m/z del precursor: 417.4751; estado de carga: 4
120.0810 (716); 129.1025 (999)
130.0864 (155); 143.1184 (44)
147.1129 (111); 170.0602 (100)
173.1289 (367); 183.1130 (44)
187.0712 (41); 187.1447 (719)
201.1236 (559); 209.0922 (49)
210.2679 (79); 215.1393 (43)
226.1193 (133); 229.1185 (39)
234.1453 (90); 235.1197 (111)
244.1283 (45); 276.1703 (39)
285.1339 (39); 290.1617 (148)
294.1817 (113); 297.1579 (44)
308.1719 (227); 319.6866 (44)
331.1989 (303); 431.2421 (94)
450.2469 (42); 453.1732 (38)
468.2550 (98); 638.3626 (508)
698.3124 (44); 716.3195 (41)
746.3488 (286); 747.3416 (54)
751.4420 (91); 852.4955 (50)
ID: DKANGETVTIGIHPSK
Assignment confidence: confident, 99%
Other candidates: nothing close
Molecular formula: C71H119N21O25
Precursor mass error: +1.6 ppm
Bonds covered: 9 of 15
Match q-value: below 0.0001
Protein's organism: Toxoplasma gondii
Fragment ions: 129.1025 = y1-H2O; 130.0864 = y1-NH3; 147.1129 = y1; 226.1193 = b2-H2O; 234.1453 = y2; 244.1283 = b2; 297.1579 = b3-H2O; 308.1719 = int GIH; 319.6866 = y6^2; 331.1989 = y3; 450.2469 = y4-H2O; 468.2550 = y4; 638.3626 = y6; 698.3124 = b7-H2O; 716.3195 = b7; 751.4420 = y7; 852.4955 = y8

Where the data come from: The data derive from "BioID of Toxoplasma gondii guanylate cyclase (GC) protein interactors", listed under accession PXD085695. The sample analysed here came from Toxoplasma gondii RH. Sample conditions: strain: RH; material: tachyzoites (purified from human foreskin fibroblasts); treatment: biotin 160 µM; time: 18 h; medium: D10 medium on human foreskin fibroblasts; extract: streptavidin pull-down of biotinylated proteins, on-bead trypsin digest. The sample was digested using trypsin. Run on Q Exactive.